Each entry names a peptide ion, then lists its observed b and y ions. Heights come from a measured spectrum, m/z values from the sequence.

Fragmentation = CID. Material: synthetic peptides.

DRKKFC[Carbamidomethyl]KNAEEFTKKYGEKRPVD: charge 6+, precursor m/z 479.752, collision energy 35
134.04 : 1 [y1] / 134.08 : 1 [b3^3+] / 200.62 : 1 [b3^2+]
205.46 : 2 [y5^3+] / 233.11 : 4 [y2] / 243.64 : 1 [y4^2+]
248.47 : 1 [y6^3+] / 264.67 : 15 [b4^2+] / 267.48 : 1 [y7^3+]
272.14 : 6 [b2] / 279.15 : 1 [b6^3+] / 307.68 : 31 [y5^2+]
321.83 : 14 [y8^3+] / 321.84 : 14 [b7^3+] / 330.17 : 13 [y3]
338.20 : 5 [b5^2+] / 364.53 : 18 [y9^3+] / 372.21 : 7 [y6^2+]
383.54 : 16 [b9^3+] / 400.23 : 26 [b3] / 400.72 : 26 [y7^2+]
407.23 : 5 [y10^3+] / 418.22 : 7 [b6^2+] / 426.55 : 17 [b10^3+]
469.57 : 46 [b11^3+] / 482.25 : 17 [y8^2+] / 482.26 : 17 [b7^2+]
486.27 : 15 [y4] / 489.94 : 36 [y12^3+] / 518.59 : 16 [b12^3+]
528.33 : 15 [b4] / 532.95 : 14 [y13^3+] / 539.28 : 12 [b8^2+]
546.30 : 100 [y9^2+] / 574.80 : 7 [b9^2+] / 575.97 : 16 [y14^3+]
599.64 : 46 [y15^3+] / 610.34 : 18 [y10^2+] / 614.36 : 11 [y5]
637.66 : 23 [y16^3+] / 637.67 : 23 [b15^3+] / 639.32 : 19 [b10^2+]
660.87 : 14 [y11^2+] / 675.39 : 4 [b5] / 680.36 : 8 [y17^3+]
692.02 : 4 [b16^3+] / 703.85 : 16 [b11^2+] / 733.70 : 3 [y18^3+]
734.40 : 14 [y12^2+] / 743.40 : 3 [y6] / 777.38 : 8 [b12^2+]
782.72 : 2 [y19^3+] / 796.74 : 2 [b19^3+] / 798.92 : 9 [y13^2+]
800.43 : 6 [y7] / 825.42 : 1 [y20^3+] / 827.90 : 13 [b13^2+]
835.42 : 1 [b6] / 848.78 : 1 [b20^3+] / 863.44 : 2 [y14^2+]
891.95 : 1 [b14^2+] / 898.96 : 1 [y15^2+] / 914.15 : 1 [b22^3+]
920.15 : 1 [y22^3+] / 955.98 : 1 [y16^2+] / 956.00 : 1 [b15^2+]
963.49 : 4 [y8] / 963.52 : 4 [b7] / 1020.03 : 1 [y17^2+]
1077.56 : 1 [b8] / 1091.58 : 1 [y9] / 1194.61 : 1 [b19^2+]
1219.68 : 1 [y10] / 1467.80 : 1 [y12]

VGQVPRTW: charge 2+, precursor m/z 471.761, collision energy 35
157.10 : 2 [b2] / 205.10 : 2 [y1] / 280.15 : 5 [y4^2+]
285.16 : 32 [b3] / 306.14 : 1 [y2] / 319.19 : 1 [b6^2+]
329.69 : 1 [y5^2+] / 369.72 : 1 [b7^2+] / 384.22 : 48 [b4]
393.72 : 13 [y6^2+] / 422.23 : 4 [y7^2+] / 462.25 : 7 [y3]
481.28 : 1 [b5] / 559.30 : 100 [y4] / 637.38 : 1 [b6]
658.37 : 23 [y5] / 738.43 : 3 [b7] / 786.43 : 2 [y6]
843.45 : 4 [y7]

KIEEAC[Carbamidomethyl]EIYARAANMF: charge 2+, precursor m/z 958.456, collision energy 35
297.13 : 1 [y2] / 371.23 : 6 [b3] / 411.17 : 1 [y3]
472.23 : 1 [y8^2+] / 482.21 : 4 [y4] / 487.24 : 1 [b8^2+]
500.27 : 4 [b4] / 528.77 : 1 [y9^2+] / 553.24 : 4 [y5]
571.31 : 10 [b5] / 593.29 : 1 [y10^2+] / 604.29 : 2 [b10^2+]
673.30 : 4 [y11^2+] / 682.34 : 6 [b11^2+] / 708.82 : 5 [y12^2+]
709.35 : 29 [y6] / 717.86 : 9 [b12^2+] / 731.34 : 14 [b6]
753.37 : 17 [b13^2+] / 773.34 : 3 [y13^2+] / 780.38 : 39 [y7]
810.40 : 43 [b14^2+] / 837.87 : 23 [y14^2+] / 860.38 : 12 [b7]
875.92 : 100 [b15^2+] / 894.41 : 16 [y15^2+] / 943.45 : 51 [y8]
973.47 : 15 [b8] / 1056.53 : 32 [y9] / 1136.53 : 17 [b9]
1185.57 : 24 [y10] / 1207.57 : 9 [b10] / 1345.60 : 35 [y11]
1363.67 : 11 [b11] / 1416.64 : 28 [y12] / 1434.70 : 7 [b12]
1505.74 : 10 [b13] / 1545.68 : 20 [y13] / 1619.78 : 1 [b14]
1674.73 : 19 [y14] / 1787.81 : 5 [y15]

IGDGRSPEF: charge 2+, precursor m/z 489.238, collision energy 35
166.09 : 24 [y1] / 171.11 : 13 [b2] / 250.13 : 1 [b5^2+]
286.14 : 11 [b3] / 295.13 : 1 [y2] / 318.16 : 1 [y5^2+]
342.18 : 3 [b7^2+] / 343.16 : 1 [b4] / 346.67 : 1 [y6^2+]
392.18 : 14 [y3] / 404.19 : 12 [y7^2+] / 406.70 : 100 [b8^2+]
432.70 : 17 [y8^2+] / 479.21 : 9 [y4] / 499.26 : 11 [b5]
586.29 : 19 [b6] / 635.31 : 3 [y5] / 683.35 : 3 [b7]
692.34 : 23 [y6] / 807.36 : 54 [y7] / 812.39 : 66 [b8]
864.38 : 65 [y8]

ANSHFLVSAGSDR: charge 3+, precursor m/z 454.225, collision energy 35
175.12 : 1 [y1] / 186.09 : 1 [b2] / 189.09 : 1 [y3^2+]
217.60 : 1 [y4^2+] / 253.12 : 8 [y5^2+] / 273.12 : 1 [b3]
279.13 : 1 [b5^2+] / 290.15 : 1 [y2] / 296.64 : 38 [y6^2+]
335.67 : 2 [b6^2+] / 346.17 : 6 [y7^2+] / 377.18 : 55 [y3]
385.20 : 18 [b7^2+] / 402.71 : 1 [y8^2+] / 410.18 : 1 [b4]
428.72 : 21 [b8^2+] / 434.20 : 100 [y4] / 464.24 : 21 [b9^2+]
476.25 : 1 [y9^2+] / 492.75 : 8 [b10^2+] / 505.24 : 21 [y5]
544.78 : 1 [y10^2+] / 557.25 : 1 [b5] / 588.29 : 3 [y11^2+]
592.27 : 39 [y6] / 645.32 : 1 [y12^2+] / 670.33 : 7 [b6]
691.34 : 2 [y7] / 769.40 : 27 [b7] / 856.43 : 5 [b8]
927.47 : 1 [b9] / 951.49 : 1 [y9] / 984.49 : 1 [b10]

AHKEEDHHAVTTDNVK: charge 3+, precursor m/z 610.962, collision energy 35
209.10 : 20 [b2] / 246.18 : 1 [y2] / 288.65 : 1 [y5^2+]
298.15 : 1 [b5^2+] / 337.20 : 3 [b3] / 339.18 : 1 [y6^2+]
360.22 : 8 [y3] / 388.71 : 1 [y7^2+] / 424.19 : 1 [b7^2+]
424.23 : 1 [y8^2+] / 466.24 : 5 [b4] / 475.25 : 4 [y4]
492.72 : 34 [b8^2+] / 492.76 : 34 [y9^2+] / 528.24 : 19 [b9^2+]
561.29 : 100 [y10^2+] / 576.30 : 3 [y5] / 577.77 : 8 [b10^2+]
595.28 : 5 [b5] / 618.80 : 1 [y11^2+] / 677.35 : 16 [y6]
678.82 : 7 [b12^2+] / 683.32 : 4 [y12^2+] / 710.31 : 48 [b6]
736.33 : 11 [b13^2+] / 747.84 : 24 [y13^2+] / 776.41 : 31 [y7]
811.89 : 86 [y14^2+] / 842.89 : 12 [b15^2+] / 847.37 : 47 [b7]
847.45 : 47 [y8] / 880.42 : 1 [y15^2+] / 984.43 : 4 [b8]
984.51 : 4 [y9] / 1055.47 : 1 [b9] / 1121.57 : 2 [y10]
1154.53 : 1 [b10] / 1236.60 : 1 [y11] / 1365.64 : 1 [y12]
1471.66 : 1 [b13]

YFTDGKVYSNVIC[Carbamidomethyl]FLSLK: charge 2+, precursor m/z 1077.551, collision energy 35
311.14 : 2 [b2] / 347.23 : 9 [y3] / 412.19 : 10 [b3]
460.31 : 5 [y4] / 527.21 : 13 [b4] / 531.25 : 4 [b9^2+]
547.31 : 3 [y9^2+] / 584.24 : 8 [b5] / 588.27 : 9 [b10^2+]
607.38 : 20 [y5] / 672.36 : 11 [y11^2+] / 694.35 : 6 [b12^2+]
712.33 : 11 [b6] / 721.89 : 5 [y12^2+] / 767.41 : 37 [y6]
774.36 : 18 [b13^2+] / 785.94 : 11 [y13^2+] / 811.40 : 51 [b7]
814.45 : 85 [y14^2+] / 847.90 : 12 [b14^2+] / 871.96 : 39 [y15^2+]
880.50 : 29 [y7] / 904.44 : 8 [b15^2+] / 922.48 : 59 [y16^2+]
947.96 : 100 [b16^2+] / 974.46 : 39 [b8] / 996.02 : 37 [y17^2+]
1004.50 : 48 [b17^2+] / 1061.49 : 39 [b9] / 1175.54 : 6 [b10]
1180.64 : 37 [y10] / 1274.61 : 7 [b11] / 1343.70 : 85 [y11]
1387.69 : 14 [b12] / 1442.77 : 50 [y12] / 1547.72 : 10 [b13]
1627.89 : 12 [y14] / 1694.79 : 3 [b14] / 1742.91 : 7 [y15]
1807.87 : 11 [b15] / 1843.96 : 2 [y16] / 1894.90 : 3 [b16]

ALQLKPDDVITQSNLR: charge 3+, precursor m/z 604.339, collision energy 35
175.12 : 1 [y1] / 185.13 : 1 [b2] / 245.14 : 1 [y4^2+]
288.20 : 6 [y2] / 309.17 : 3 [y5^2+] / 313.19 : 5 [b3]
326.21 : 1 [b6^2+] / 359.70 : 30 [y6^2+] / 402.25 : 19 [y3]
416.24 : 22 [y7^2+] / 426.27 : 7 [b4] / 441.24 : 3 [b8^2+]
465.77 : 1 [y8^2+] / 489.28 : 56 [y4] / 490.77 : 32 [b9^2+]
523.29 : 1 [y9^2+] / 547.32 : 35 [b10^2+] / 554.37 : 15 [b5]
617.34 : 45 [y5] / 629.33 : 4 [y11^2+] / 651.42 : 1 [b6]
661.87 : 25 [b12^2+] / 693.37 : 4 [y12^2+] / 705.39 : 19 [b13^2+]
718.38 : 100 [y6] / 749.91 : 9 [y13^2+] / 762.41 : 6 [b14^2+]
766.45 : 1 [b7] / 813.94 : 12 [y14^2+] / 818.95 : 14 [b15^2+]
831.47 : 14 [y7] / 870.49 : 1 [y15^2+] / 881.47 : 12 [b8]
930.54 : 1 [y8] / 980.54 : 65 [b9] / 1093.63 : 23 [b10]
1160.59 : 1 [y10] / 1194.67 : 3 [b11]

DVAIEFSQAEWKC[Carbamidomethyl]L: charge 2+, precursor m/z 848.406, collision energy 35
286.14 : 7 [b3] / 292.13 : 37 [y2] / 399.22 : 9 [b4]
420.23 : 40 [y3] / 511.24 : 1 [y8^2+] / 528.27 : 12 [b5]
606.31 : 49 [y4] / 649.30 : 2 [y10^2+] / 675.33 : 20 [b6]
702.84 : 36 [b12^2+] / 705.84 : 10 [y11^2+] / 735.35 : 24 [y5]
741.36 : 12 [y12^2+] / 762.37 : 8 [b7] / 782.86 : 70 [b13^2+]
790.89 : 17 [y13^2+] / 806.39 : 21 [y6] / 890.43 : 14 [b8]
934.45 : 7 [y7] / 961.46 : 32 [b9] / 1021.48 : 15 [y8]
1090.51 : 53 [b10] / 1168.55 : 17 [y9] / 1276.58 : 100 [b11]
1297.59 : 19 [y10] / 1404.68 : 74 [b12] / 1410.67 : 2 [y11]
1481.71 : 1 [y12] / 1564.71 : 2 [b13]

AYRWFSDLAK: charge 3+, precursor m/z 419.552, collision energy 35
147.11 : 6 [y1] / 196.11 : 1 [b3^2+] / 218.15 : 4 [y2]
223.63 : 1 [y4^2+] / 235.11 : 12 [b2] / 267.15 : 14 [y5^2+]
289.15 : 11 [b4^2+] / 331.23 : 14 [y3] / 340.68 : 8 [y6^2+]
362.68 : 60 [b5^2+] / 391.21 : 74 [b3] / 406.20 : 18 [b6^2+]
433.72 : 2 [y7^2+] / 446.26 : 26 [y4] / 463.71 : 8 [b7^2+]
511.77 : 100 [y8^2+] / 520.25 : 5 [b8^2+] / 533.29 : 91 [y5]
555.77 : 3 [b9^2+] / 577.29 : 9 [b4] / 593.31 : 55 [y9^2+]
680.36 : 7 [y6] / 724.36 : 8 [b5] / 811.39 : 1 [b6]
866.44 : 1 [y7] / 926.42 : 1 [b7] / 1022.54 : 1 [y8]
1039.50 : 1 [b8]

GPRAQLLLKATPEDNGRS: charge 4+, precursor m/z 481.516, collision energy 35
155.08 : 1 [b2] / 156.09 : 1 [b3^2+] / 160.09 : 1 [y3^2+]
191.61 : 1 [b4^2+] / 217.11 : 7 [y4^2+] / 255.64 : 7 [b5^2+]
262.15 : 2 [y2] / 274.62 : 18 [y5^2+] / 311.18 : 2 [b3]
312.18 : 27 [b6^2+] / 319.17 : 32 [y3] / 339.15 : 1 [y6^2+]
350.23 : 1 [b10^3+] / 358.84 : 1 [y10^3+] / 368.73 : 50 [b7^2+]
382.22 : 2 [b4] / 383.91 : 5 [b11^3+] / 387.67 : 27 [y7^2+]
396.54 : 2 [y11^3+] / 416.26 : 31 [b12^3+] / 425.27 : 19 [b8^2+]
433.22 : 41 [y4] / 434.23 : 18 [y12^3+] / 438.20 : 4 [y8^2+]
459.27 : 100 [b13^3+] / 471.93 : 3 [y13^3+] / 489.32 : 1 [b9^2+]
497.62 : 37 [b14^3+] / 510.28 : 8 [b5] / 514.61 : 2 [y14^3+]
524.83 : 7 [b10^2+] / 535.63 : 12 [b15^3+] / 537.76 : 6 [y10^2+]
538.29 : 4 [y15^3+] / 548.24 : 79 [y5] / 575.36 : 75 [b11^2+]
590.33 : 4 [y16^3+] / 594.30 : 35 [y11^2+] / 606.67 : 9 [b17^3+]
622.68 : 2 [y17^3+] / 623.36 : 21 [b6] / 650.85 : 32 [y12^2+]
677.28 : 6 [y6] / 688.41 : 66 [b13^2+] / 707.39 : 9 [y13^2+]
736.45 : 8 [b7] / 745.92 : 29 [b14^2+] / 774.34 : 1 [y7]
802.94 : 1 [b15^2+] / 806.94 : 1 [y15^2+] / 849.53 : 5 [b8]
875.39 : 1 [y8] / 909.50 : 1 [b17^2+] / 946.42 : 1 [y9]

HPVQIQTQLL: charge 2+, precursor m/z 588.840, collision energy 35
235.12 : 1 [b2] / 245.19 : 6 [y2] / 288.17 : 1 [b5^2+]
334.19 : 1 [b3] / 352.20 : 1 [b6^2+] / 373.24 : 1 [y3]
402.72 : 1 [b7^2+] / 462.25 : 1 [b4] / 466.75 : 11 [b8^2+]
474.29 : 5 [y4] / 523.29 : 100 [b9^2+] / 575.33 : 3 [b5]
602.35 : 2 [y5] / 703.39 : 7 [b6] / 715.43 : 1 [y6]
804.44 : 3 [b7] / 843.49 : 1 [y7] / 932.49 : 15 [b8]
942.56 : 1 [y8] / 1045.58 : 1 [b9]

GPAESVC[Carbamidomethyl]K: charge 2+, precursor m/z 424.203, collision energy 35
147.11 : 5 [y1] / 155.08 : 13 [b2] / 226.12 : 13 [b3]
247.13 : 2 [y4^2+] / 307.14 : 23 [y2] / 311.65 : 4 [y5^2+]
347.17 : 12 [y6^2+] / 355.16 : 17 [b4] / 395.69 : 20 [y7^2+]
406.21 : 100 [y3] / 442.19 : 12 [b5] / 493.24 : 52 [y4]
541.26 : 7 [b6] / 622.29 : 23 [y5] / 693.32 : 37 [y6]
701.29 : 5 [b7]

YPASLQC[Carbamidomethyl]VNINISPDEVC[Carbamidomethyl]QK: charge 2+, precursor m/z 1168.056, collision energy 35
332.16 : 1 [b3] / 419.19 : 1 [b4] / 435.20 : 6 [y3]
532.28 : 2 [b5] / 534.27 : 5 [y4] / 660.34 : 4 [b6]
663.31 : 12 [y5] / 708.84 : 1 [y12^2+] / 758.38 : 1 [y13^2+]
778.34 : 3 [y6] / 820.37 : 2 [b7] / 838.39 : 1 [y14^2+]
875.39 : 54 [y7] / 902.42 : 2 [y15^2+] / 919.43 : 11 [b8]
958.96 : 1 [y16^2+] / 962.42 : 100 [y8] / 1002.48 : 2 [y17^2+]
1033.48 : 9 [b9] / 1075.51 : 16 [y9] / 1086.52 : 3 [y19^2+]
1146.56 : 24 [b10] / 1189.55 : 52 [y10] / 1260.60 : 7 [b11]
1302.64 : 16 [y11] / 1373.69 : 38 [b12] / 1416.68 : 41 [y12]
1460.72 : 15 [b13] / 1515.75 : 13 [y13] / 1557.77 : 1 [b14]
1672.80 : 7 [b15] / 1675.78 : 17 [y14] / 1801.84 : 4 [b16]
1803.84 : 8 [y15] / 1900.91 : 7 [b17] / 1916.92 : 3 [y16]